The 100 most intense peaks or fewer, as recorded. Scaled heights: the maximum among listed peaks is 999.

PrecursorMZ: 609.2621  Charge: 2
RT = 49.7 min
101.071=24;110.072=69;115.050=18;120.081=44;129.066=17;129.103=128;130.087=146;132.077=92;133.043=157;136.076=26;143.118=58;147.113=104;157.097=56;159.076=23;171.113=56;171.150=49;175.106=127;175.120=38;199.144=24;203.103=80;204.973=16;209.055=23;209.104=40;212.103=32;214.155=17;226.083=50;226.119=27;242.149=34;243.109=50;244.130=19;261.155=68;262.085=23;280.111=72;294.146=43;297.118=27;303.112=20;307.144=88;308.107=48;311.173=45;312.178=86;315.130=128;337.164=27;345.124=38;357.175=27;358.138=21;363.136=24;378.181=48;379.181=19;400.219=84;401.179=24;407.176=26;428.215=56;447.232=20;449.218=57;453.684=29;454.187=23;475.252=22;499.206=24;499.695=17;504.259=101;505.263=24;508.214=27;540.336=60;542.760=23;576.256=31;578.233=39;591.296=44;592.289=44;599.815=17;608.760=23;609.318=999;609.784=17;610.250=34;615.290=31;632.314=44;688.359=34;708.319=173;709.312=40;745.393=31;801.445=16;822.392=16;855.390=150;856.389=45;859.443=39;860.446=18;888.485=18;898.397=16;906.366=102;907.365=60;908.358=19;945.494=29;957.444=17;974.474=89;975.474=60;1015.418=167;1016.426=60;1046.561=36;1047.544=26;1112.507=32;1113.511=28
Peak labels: F immonium = 120.081 | y_1-H2O = 129.103 | y_1-NH3 = 130.087 | C(cam) immonium = 133.043 | y_1 = 147.113 | a_2 = 175.106 | b_2 = 203.103 | internal C(+57.02)AA = 303.112 | y_2 = 307.144 | b_3-H2O = 345.124 | b_3 = 363.136 | y_3 = 378.181 | y_3 iso1 = 379.181 | internal C(+57.02)FV = 407.176 | y_4 = 449.218 | y_8-NH3 2+ = 499.695 | y_8 2+ = 508.214 | y_6 = 708.319 | y_7 = 855.390 | y_7 iso1 = 856.389 | y_8 = 1015.418 | y_8 iso1 = 1016.426
Proposed peptides:
  TTC(+57.02)FVC(+57.02)AAC(+57.02)K	secure, 99%
Modified residues: carbamidomethylation on C3, carbamidomethylation on C6 and carbamidomethylation on C9; Cleavages seen: 7 of 9; Source protein: LIM domain-binding protein 3 (LDB3, O75112); Protein's organism: Homo sapiens

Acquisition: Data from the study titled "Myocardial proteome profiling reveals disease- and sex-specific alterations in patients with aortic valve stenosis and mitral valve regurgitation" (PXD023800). Sample: Homo sapiens. Experimental condition: run type: pooled QC; method: Q Exactive HF-X, label-free data-dependent acquisition, unfractionated. Cleavage enzyme: trypsin. Spectra were acquired by HCD fragmentation.